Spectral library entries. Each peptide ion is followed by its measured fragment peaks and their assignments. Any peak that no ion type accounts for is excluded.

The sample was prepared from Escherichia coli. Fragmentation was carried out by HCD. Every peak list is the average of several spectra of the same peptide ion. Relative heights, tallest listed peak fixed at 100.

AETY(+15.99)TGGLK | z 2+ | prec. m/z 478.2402
74.061 : 12 <T immonium>
84.045 : 19 <E-H2O immonium>
84.081 : 24 <K-NH3 immonium>
86.097 : 33 <L/I immonium>
102.055 : 38 <E immonium>
129.102 : 34 <y1-H2O>
130.086 : 13 <y1-NH3>
136.076 : 17 <Y immonium>
147.113 : 28 <y1>
171.113 : 3 <internal-GL>
173.092 : 100 <a2>
183.077 : 4 <b2-H2O>
201.087 : 64 <b2>
216.098 : 3 <internal-TGG>
260.197 : 7 <y2>
284.124 : 3 <b3-H2O>
302.134 : 5 <b3>
317.219 : 5 <y3>
369.193 : 3 <y7-H2O²⁺>
374.240 : 17 <y4>
469.240 : 4 <p-H2O²⁺>
475.287 : 32 <y5>
636.330 : 3 <y6-H2O>
654.345 : 18 <y6>
737.381 : 4 <y7-H2O>
755.393 : 51 <y7>
866.420 : 5 <y8-H2O>
884.431 : 3 <y8>
Confidence: 0.99

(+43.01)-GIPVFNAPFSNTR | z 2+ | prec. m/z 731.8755
120.081 : 23 <F immonium>
169.097 : 4 <internal-AP>
169.133 : 84 <internal-PV-CO>
175.119 : 10 <y1>
197.128 : 66 <internal-PV>
214.119 : 11 <b2>
262.120 : 8 <internal-FN>
311.171 : 16 <b3>
333.155 : 9 <internal-FNA>
344.196 : 16 <internal-PVF>
361.185 : 5 <y6²⁺>
410.241 : 7 <b4>
458.240 : 18 <internal-PVFN>
477.240 : 6 <y4>
529.277 : 23 <internal-PVFNA>
616.808 : 5 <y11-NH3²⁺>
624.306 : 4 <y5>
625.318 : 18 <y11²⁺>
704.336 : 5 <y6-NH3>
721.362 : 100 <y6>
792.399 : 33 <y7>
889.414 : 4 <y8-NH3>
906.441 : 51 <y8>
1036.484 : 9 <y9-NH3>
1053.510 : 85 <y9>
1152.577 : 16 <y10>
1249.631 : 29 <y11>
Confidence: 0.99